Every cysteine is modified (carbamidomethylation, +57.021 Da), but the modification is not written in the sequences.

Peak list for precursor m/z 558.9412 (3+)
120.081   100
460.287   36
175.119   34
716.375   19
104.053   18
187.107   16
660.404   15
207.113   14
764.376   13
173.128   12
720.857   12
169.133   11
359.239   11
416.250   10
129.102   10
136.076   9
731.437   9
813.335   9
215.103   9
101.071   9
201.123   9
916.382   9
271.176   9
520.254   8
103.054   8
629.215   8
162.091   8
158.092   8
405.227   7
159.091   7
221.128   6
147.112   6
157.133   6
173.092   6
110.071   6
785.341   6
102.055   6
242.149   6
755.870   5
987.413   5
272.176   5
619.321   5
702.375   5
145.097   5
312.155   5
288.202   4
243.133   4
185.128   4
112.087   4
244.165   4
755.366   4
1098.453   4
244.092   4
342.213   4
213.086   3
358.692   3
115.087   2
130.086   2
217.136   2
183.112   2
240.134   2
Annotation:
* 175.119 = y1 +R
* 288.202 = y2 +L
* 359.239 = y3 +A
* 460.287 = y4 +T
* 660.404 = y6 +TV
* 731.437 = y7 +A
* 720.857 = y13++
* 764.376 = y14++ +S
* 629.215 = b5
* 813.335 = b7 +IA
* 158.092 = y1-NH3
* 271.176 = y2-NH3
* 342.213 = y3-NH3
* 755.366 = y14-H2O++
* 1098.453 = b10-H2O
* 207.113 = a2
* 785.341 = a7
* 145.097 = int. AT-CO
* 157.133 = int. IA-CO
* 173.092 = int. AT
* 173.128 = int. TV-CO
* 183.112 = int. TV-H2O
* 185.128 = int. IA
* 201.123 = int. TV
* 243.133 = int. EI
* 102.055 = immonium E
* 104.053 = immonium M
* 112.087 = immonium R-NH3
* 120.081 = immonium F
* 755.870 = y14-H2O++ 13C
Candidate sequences:
1. FSNEEIAMATVTALR + a sodium ion in place of a proton (+21.982 Da) (site open) 90%

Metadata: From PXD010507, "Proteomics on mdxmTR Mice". Organism of origin: Mus musculus. The digestion used trypsin. The experiment used Q Exactive as its mass spectrometer.